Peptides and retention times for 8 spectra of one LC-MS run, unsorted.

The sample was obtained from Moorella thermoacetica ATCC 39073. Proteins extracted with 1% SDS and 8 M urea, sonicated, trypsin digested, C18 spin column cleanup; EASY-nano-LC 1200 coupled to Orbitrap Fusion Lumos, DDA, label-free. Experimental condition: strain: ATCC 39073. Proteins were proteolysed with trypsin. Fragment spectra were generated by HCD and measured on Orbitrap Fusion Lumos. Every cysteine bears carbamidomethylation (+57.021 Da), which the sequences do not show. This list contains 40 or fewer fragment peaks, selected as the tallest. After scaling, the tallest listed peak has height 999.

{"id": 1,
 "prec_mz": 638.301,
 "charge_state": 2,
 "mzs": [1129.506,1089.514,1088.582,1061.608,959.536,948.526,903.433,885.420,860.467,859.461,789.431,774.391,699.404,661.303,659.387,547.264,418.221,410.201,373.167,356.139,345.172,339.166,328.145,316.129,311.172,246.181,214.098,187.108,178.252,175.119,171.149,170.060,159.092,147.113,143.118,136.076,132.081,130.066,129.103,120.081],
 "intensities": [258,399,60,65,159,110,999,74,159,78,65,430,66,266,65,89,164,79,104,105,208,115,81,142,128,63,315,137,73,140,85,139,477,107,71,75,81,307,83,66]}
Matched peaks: immonium W (159.09), y1 (175.12), internal-WE (316.13), a2 (345.17), b2 (373.17), y3 (418.22), y4 (547.26), y5 (661.30), y6 (774.39), y7-H2O (885.42), y7 (903.43), y8 (1089.51)
Best candidate: WWELNEGWR 0.99
Eluted at 93.4 min

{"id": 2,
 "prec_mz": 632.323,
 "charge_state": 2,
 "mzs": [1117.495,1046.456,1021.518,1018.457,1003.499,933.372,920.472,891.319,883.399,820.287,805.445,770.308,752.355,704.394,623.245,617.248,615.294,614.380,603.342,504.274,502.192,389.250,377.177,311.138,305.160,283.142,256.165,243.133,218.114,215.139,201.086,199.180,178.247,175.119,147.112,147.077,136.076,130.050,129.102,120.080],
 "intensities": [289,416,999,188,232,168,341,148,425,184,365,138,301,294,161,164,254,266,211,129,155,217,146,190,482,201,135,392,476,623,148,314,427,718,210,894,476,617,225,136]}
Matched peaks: y1 (175.12), a2 (215.14), b2 (243.13), y3 (389.25), y4 (504.27), y5 (603.34), y6 (704.39), y7 (805.45), y8 (920.47), y9-H2O (1003.50), y9 (1021.52)
Best candidate: LETDTTVDTLR 0.99
Eluted at 39.5 min

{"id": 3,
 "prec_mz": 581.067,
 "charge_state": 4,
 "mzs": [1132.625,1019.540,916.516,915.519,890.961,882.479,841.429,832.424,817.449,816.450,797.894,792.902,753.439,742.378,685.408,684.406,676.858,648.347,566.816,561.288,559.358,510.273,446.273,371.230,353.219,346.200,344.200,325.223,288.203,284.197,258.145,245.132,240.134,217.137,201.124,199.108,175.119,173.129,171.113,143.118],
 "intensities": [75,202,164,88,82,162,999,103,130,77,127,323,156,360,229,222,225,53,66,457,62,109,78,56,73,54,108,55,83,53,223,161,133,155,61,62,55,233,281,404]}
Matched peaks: a2 (143.12), b2 (171.11), internal-LS-CO (173.13), y1 (175.12), internal-PT (199.11), internal-LS (201.12), b3-H2O (240.13), b3 (258.15), internal-IGL (284.20), b4-H2O (353.22), b4 (371.23), y4 (446.27), y9 2+ (510.27), y5 (559.36), y15 3+ (561.29), y10 2+ (566.82), y11 2+ (648.35), y12 2+ (676.86), y13 2+ (742.38), y7 (753.44), y14 2+ (792.90), y15-H2O 2+ (832.42), y15 2+ (841.43), y8 (882.48), y16 2+ (890.96), y9 (1019.54), y10 (1132.63)
Best candidate: GLSIGLVPTMGYLHEGHLSLAR 0.99
Eluted at 86.7 min

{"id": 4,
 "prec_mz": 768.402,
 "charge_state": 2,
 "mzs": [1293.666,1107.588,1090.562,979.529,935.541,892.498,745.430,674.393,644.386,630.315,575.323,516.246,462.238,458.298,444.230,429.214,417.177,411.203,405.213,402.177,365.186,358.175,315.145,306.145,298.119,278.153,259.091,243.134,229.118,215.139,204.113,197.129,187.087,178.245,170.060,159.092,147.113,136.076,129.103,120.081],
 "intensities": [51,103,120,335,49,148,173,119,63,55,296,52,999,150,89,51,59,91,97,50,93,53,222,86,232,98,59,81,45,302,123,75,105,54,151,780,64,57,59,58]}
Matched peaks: immonium F (120.08), y1-H2O (129.10), y1 (147.11), immonium W (159.09), a2 (215.14), b2 (243.13), y2 (278.15), internal-SFA (306.15), internal-WQ (315.15), y3 (365.19), internal-WQS (402.18), internal-SFAV (405.21), b3-H2O (411.20), b3 (429.21), y4-H2O (444.23), y4 (462.24), y5 (575.32), y6 (674.39), y7 (745.43), y8 (892.50), y9 (979.53), y10-NH3 (1090.56), y10 (1107.59), y11 (1293.67)
Best candidate: EIWQSFAVLPSMK 0.99
Eluted at 103.8 min

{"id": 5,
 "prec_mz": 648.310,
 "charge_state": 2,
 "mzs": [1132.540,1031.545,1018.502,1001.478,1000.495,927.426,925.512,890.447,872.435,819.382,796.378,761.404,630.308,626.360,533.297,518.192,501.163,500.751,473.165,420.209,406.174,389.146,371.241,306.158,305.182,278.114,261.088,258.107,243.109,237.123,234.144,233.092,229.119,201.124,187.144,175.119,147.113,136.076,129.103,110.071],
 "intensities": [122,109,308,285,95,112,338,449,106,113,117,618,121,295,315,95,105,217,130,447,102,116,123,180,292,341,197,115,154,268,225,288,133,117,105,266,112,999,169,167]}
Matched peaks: y1-H2O (129.10), immonium Y (136.08), y1 (147.11), internal-ID-CO (201.12), internal-ID (229.12), y2 (234.14), internal-NQ (243.11), internal-QE (258.11), b2-NH3 (261.09), b2 (278.11), y3 (305.18), b3-NH3 (389.15), b3 (406.17), y4 (420.21), y9-H2O 2+ (500.75), b4-NH3 (518.19), y5 (533.30), y6-H2O (630.31), y7 (761.40), y8-H2O (872.44), y8 (890.45), y9-H2O (1000.50), y9-NH3 (1001.48), y9 (1018.50), y10 (1132.54)
Best candidate: YNQEIDIDASK 0.99
Eluted at 37.3 min

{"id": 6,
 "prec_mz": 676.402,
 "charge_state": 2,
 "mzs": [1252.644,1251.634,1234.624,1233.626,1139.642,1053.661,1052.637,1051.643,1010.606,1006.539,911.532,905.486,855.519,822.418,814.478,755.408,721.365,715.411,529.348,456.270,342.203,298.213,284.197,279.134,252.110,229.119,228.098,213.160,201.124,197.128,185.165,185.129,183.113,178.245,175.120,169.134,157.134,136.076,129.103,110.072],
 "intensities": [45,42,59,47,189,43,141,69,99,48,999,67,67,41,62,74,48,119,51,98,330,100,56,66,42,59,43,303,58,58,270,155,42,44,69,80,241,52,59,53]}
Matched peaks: internal-AL-CO (157.13), internal-VP-CO (169.13), y1 (175.12), internal-AL (185.13), a2 (185.17), internal-VP (197.13), internal-VE-CO (201.12), b2 (213.16), internal-VE (229.12), internal-LIG (284.20), internal-ALI (298.21), b3 (342.20), y9 2+ (456.27), y5 (529.35), y7 (715.41), y8 (814.48), y9 (911.53), y10 (1010.61), y11 (1139.64)
Best candidate: IVEVPVGEALIGR 0.99
Eluted at 77.2 min

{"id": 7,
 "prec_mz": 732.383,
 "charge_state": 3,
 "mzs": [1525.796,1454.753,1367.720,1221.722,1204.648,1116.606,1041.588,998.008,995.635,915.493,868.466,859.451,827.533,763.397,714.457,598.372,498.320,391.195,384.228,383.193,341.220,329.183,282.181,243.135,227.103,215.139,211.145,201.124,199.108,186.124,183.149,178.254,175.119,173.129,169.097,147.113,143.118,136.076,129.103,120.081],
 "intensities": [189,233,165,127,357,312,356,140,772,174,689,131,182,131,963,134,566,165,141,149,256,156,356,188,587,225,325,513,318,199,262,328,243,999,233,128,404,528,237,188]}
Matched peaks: y1-H2O (129.10), immonium Y (136.08), y1 (147.11), a2 (173.13), internal-PL-CO (183.15), b2 (201.12), internal-PL (211.15), internal-LT (215.14), internal-PLA (282.18), b4 (329.18), y3 (341.22), y5 (598.37), y13 2+ (763.40), y15-H2O 2+ (859.45), y15 2+ (868.47), y18 2+ (998.01), y9 (1041.59), y10 (1204.65), y11 (1367.72), y12 (1454.75), y13 (1525.80)
Best candidate: SLAGMPLASYYGCLLTRPPK 0.99
Eluted at 96.4 min

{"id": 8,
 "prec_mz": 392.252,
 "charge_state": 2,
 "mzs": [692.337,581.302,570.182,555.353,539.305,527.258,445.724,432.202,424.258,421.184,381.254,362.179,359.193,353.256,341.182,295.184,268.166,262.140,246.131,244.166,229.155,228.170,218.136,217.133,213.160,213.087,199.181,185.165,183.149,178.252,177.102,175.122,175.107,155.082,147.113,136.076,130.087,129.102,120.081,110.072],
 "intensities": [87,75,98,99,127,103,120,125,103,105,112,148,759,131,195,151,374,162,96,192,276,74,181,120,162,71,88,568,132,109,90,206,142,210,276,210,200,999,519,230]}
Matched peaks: y1-H2O (129.10), y1-NH3 (130.09), y1 (147.11), a2 (185.17), b2 (213.16), y2 (262.14), y3-H2O (341.18), y3 (359.19)
Best candidate: LVLVPDK 0.98
Eluted at 39.5 min